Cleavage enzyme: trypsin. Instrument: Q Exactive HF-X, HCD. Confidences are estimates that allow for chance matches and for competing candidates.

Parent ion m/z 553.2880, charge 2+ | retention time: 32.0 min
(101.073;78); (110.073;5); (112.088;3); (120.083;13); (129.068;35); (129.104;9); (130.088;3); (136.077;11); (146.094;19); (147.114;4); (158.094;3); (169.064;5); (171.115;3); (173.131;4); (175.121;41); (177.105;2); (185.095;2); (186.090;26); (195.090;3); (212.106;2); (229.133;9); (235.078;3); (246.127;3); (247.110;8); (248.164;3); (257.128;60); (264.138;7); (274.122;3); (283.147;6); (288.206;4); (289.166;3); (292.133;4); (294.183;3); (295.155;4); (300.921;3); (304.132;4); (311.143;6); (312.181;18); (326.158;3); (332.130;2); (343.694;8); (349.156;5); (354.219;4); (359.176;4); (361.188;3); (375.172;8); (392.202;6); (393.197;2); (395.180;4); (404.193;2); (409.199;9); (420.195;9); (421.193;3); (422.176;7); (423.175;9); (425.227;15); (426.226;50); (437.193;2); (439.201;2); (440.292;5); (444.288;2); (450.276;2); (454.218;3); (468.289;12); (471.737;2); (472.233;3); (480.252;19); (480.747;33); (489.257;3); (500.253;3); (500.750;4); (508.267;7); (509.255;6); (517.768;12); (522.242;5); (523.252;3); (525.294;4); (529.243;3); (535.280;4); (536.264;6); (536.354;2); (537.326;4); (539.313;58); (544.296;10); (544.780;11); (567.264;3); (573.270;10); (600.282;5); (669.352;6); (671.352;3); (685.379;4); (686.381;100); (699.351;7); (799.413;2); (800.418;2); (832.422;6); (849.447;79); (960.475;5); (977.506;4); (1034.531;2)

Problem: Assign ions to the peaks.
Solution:
* 175.121 = y1 +R
* 312.181 = y2 +H
* 426.226 = y3 +N
* 539.313 = y4 +I
* 686.381 = y5 +F
* 343.694 = y5²⁺
* 849.447 = y6 +Y
* 425.227 = y6²⁺
* 977.506 = y7 +Q
* 489.257 = y7²⁺
* 1034.531 = y8 +G
* 517.768 = y8²⁺
* 129.068 = b2 +AG
* 257.128 = b3 +Q
* 420.195 = b4 +Y
* 567.264 = b5 +F
* 158.094 = y1-NH3
* 295.155 = y2-NH3
* 409.199 = y3-NH3
* 669.352 = y5-NH3
* 832.422 = y6-NH3
* 960.475 = y7-NH3
* 480.747 = y7-NH3²⁺
* 509.255 = y8-NH3²⁺
* 101.073 = a2
* 229.133 = a3
* 186.090 = int GQ
* 264.138 = int QY-CO
* 283.147 = int YF-CO
* 292.133 = int QY
* 311.143 = int YF
* 349.156 = int GQY
* 439.201 = int QYF
* 110.073 = Imm-H
* 112.088 = Imm-R-NH3
* 120.083 = Imm-F
* 136.077 = Imm-Y

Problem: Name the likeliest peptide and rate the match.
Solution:
#1 AGQYFINHR (very strong)

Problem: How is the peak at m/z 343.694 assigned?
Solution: The ion observed at m/z 343.694 is y5²⁺. It represents the last 5 residues (FINHR), charge 2+.